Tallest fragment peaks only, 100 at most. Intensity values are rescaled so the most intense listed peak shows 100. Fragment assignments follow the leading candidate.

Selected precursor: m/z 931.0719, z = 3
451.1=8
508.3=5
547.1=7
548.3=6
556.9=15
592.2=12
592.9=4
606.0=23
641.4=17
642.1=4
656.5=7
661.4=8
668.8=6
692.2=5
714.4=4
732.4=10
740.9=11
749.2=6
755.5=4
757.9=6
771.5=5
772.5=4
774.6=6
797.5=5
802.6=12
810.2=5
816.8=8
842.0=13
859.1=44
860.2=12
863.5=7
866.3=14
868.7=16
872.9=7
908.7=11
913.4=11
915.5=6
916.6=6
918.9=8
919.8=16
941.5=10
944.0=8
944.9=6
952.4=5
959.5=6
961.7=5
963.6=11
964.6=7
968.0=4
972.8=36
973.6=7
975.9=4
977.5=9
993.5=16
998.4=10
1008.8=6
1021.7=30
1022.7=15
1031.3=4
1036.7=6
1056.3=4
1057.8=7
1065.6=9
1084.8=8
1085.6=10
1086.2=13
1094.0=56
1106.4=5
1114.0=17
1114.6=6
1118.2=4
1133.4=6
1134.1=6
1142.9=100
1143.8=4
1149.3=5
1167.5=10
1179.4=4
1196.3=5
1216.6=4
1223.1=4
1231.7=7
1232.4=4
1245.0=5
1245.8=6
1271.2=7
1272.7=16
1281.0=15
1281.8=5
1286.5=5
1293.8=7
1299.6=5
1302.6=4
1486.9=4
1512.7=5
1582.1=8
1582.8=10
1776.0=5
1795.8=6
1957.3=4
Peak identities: y8 (941.5), y9 (998.4), y12(2+) (641.4), y14(2+) (740.9), y21(2+) (1021.7), y23(2+) (1085.6), y24(2+) (1114.0), y25(2+) (1142.9), y28(3+) (868.7), b12 (977.5), b27(2+) (1223.1), b28(2+) (1281.0), y11-H3PO4(2+) (556.9), y12-H3PO4(2+) (592.2), y16-H2O(2+) (842.0), y18-H3PO4(2+) (859.1), y19-H3PO4(2+) (915.5), y20-H3PO4(2+) (944.0), y21-H3PO4(2+) (972.8), y23-H3PO4(2+) (1036.7), y25-H3PO4(2+) (1094.0), y26-H3PO4(2+) (1167.5), b6-H2O (547.1), b9-H2O (732.4), b12-H2O (959.5), b28-H3PO4(2+) (1231.7), y11(2+) or y18(3+) (606.0)
Best match: STDGFGGGAGGLGGGYAQAPDGSRAS(+79.97)LDGR
Confidence: 0.50
Other possibilities: STDGFGGGAGGLGGGYAQAPDGS(+79.97)RASLDGR - 0.45
Precursor neutral mass: 2790.194 Da

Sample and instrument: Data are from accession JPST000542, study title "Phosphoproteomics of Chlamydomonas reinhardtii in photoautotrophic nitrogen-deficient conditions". Recorded for this sample: organism: Chlamydomonas reinhardtii; material: cells; genotype: tar1-1 mutant; medium: photoautotrophic, nitrogen-deficient, air with 5% CO2. Peptides were produced with trypsin as the protease. Instrument for these spectra: LTQ Orbitrap. Fragments were measured at unit resolution, so match them within 0.5 m/z.